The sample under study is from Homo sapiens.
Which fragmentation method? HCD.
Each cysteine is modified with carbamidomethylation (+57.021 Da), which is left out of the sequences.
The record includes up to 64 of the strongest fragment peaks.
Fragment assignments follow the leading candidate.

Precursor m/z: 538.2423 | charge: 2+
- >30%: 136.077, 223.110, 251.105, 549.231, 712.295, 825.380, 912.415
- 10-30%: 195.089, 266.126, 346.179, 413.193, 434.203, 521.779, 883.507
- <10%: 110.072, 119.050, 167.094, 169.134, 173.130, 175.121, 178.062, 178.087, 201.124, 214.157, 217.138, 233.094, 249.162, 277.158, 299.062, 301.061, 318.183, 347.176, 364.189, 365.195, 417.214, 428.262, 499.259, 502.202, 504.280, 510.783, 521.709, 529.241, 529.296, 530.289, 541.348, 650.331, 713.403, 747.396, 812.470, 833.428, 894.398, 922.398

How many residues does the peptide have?
The peptide has 9 residues.

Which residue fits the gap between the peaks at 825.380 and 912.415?
With a residue mass of 87.032, serine (S) matches the gap of 87.035.

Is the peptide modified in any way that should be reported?
Negative.

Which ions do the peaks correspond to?
175.121 (y1 +R), 434.203 (y4 +SGD), 549.231 (y5 +D), 712.295 (y6 +Y), 825.380 (y7 +I), 413.193 (y7^2+), 912.415 (y8 +S), 251.105 (b2 +YS), 364.189 (b3 +I), 894.398 (y8-H2O), 233.094 (b2-H2O), 346.179 (b3-H2O), 223.110 (a2), 529.241 (precursor-H2O^2+), 173.130 (int. SI-CO), 201.124 (int. SI), 249.162 (int. IY-CO), 277.158 (int. IY), 136.077 (Y immonium)

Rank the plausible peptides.
YSIYDSGDR
Confidence: 99%

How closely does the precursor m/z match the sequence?
The calculated m/z is 538.2382, so the error is +7.7 ppm.

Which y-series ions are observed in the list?
y1, y4, y5, y6, y7 and y8.

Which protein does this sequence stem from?
Nuclear RNA export factor 2 (NXF2, Q9GZY0), residues 400 to 408.